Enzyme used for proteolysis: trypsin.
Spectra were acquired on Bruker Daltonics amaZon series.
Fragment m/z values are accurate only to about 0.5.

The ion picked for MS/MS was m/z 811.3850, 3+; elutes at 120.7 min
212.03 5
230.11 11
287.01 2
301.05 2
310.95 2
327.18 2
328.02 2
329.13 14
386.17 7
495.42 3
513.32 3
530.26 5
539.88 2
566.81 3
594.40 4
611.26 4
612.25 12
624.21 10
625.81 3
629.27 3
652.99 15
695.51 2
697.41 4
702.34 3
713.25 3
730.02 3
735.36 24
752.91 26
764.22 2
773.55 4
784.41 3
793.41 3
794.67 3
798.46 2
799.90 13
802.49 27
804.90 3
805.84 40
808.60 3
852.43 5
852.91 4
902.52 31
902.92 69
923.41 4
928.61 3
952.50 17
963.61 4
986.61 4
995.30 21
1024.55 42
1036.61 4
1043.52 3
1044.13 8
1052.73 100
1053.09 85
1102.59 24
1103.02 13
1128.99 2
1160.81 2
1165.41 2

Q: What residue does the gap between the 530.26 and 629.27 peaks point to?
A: The observed gap, 99.01, agrees with the residue mass of valine (V), 99.07.

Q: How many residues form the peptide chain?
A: Peptide length = 23 residues.

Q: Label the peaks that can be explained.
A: b2-H2O at 212.03, b2 at 230.11, b3 at 329.13, b4 at 386.17, b6 at 530.26, y9^2 at 566.81, b7-H2O at 611.26, b7-NH3 at 612.25, y10^2 at 624.21, b7 at 629.27, y11^2 at 652.99, y21^3 at 735.36, y13^2 at 752.91, y6-NH3 at 784.41, y14^2 at 802.49, p-H2O^3 at 805.84, y16^2 at 902.92, b10 at 928.61, b20^2 or y18^2 at 995.30, y20^2 at 1052.73

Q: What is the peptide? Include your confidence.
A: DNVGGSVTVVTVGDDESEEVLRR (99%)